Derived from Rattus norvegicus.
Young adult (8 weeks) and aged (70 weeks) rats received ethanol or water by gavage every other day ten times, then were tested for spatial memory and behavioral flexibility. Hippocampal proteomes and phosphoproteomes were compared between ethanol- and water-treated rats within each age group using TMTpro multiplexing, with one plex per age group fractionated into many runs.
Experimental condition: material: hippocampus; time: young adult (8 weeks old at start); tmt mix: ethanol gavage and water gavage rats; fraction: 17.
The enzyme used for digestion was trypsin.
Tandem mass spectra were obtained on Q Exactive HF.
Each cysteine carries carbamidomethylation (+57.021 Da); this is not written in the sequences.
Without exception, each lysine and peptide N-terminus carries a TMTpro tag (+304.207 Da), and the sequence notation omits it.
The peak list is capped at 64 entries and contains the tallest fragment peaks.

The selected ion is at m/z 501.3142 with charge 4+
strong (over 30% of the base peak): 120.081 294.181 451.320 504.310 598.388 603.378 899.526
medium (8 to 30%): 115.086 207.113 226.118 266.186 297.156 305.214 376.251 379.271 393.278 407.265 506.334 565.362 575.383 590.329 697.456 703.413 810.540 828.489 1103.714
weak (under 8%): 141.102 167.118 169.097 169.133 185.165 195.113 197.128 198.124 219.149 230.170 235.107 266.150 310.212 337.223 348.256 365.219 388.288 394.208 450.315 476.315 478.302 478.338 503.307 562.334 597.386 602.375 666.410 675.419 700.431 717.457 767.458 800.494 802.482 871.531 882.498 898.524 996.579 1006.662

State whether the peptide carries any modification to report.
The answer is no.

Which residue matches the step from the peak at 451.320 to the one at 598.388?
The residue matching the gap of 147.068 is phenylalanine (F), residue mass 147.068.

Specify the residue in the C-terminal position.
It is lysine (K).

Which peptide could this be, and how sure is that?
AQVPQAPPVLVFK 99%

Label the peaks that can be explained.
ion	m/z
immonium F	120.081
int AP-CO	141.102
int PP-CO	167.118
int AP	169.097
int VP-CO	169.133
int PP	195.113
int VP	197.128
int PQ-CO	198.124
int PQ	226.118
int APP	266.150
int PPV	294.181
int PQA	297.156
intact tag	305.214
int PVL	310.212
a1	348.256
int APPV	365.219
b1	376.251
int PQAP	394.208
int PPVL	407.265
y1	451.320
a2	476.315
b2	504.310
int PPVLV	506.334
a3	575.383
int PQAPPV	590.329
y2	598.388
b3	603.378
y3	697.456
b4	700.431
a5	800.494
y4	810.540
b5	828.489
a6	871.531
b6-NH3	882.498
b6	899.526
b7	996.579
y6	1006.662
y7	1103.714

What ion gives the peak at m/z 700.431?
The peak at m/z 700.431 is the ion b4, which here means the first 4 residues (AQVP), charge 1+.

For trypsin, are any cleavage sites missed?
Missed sites: 0.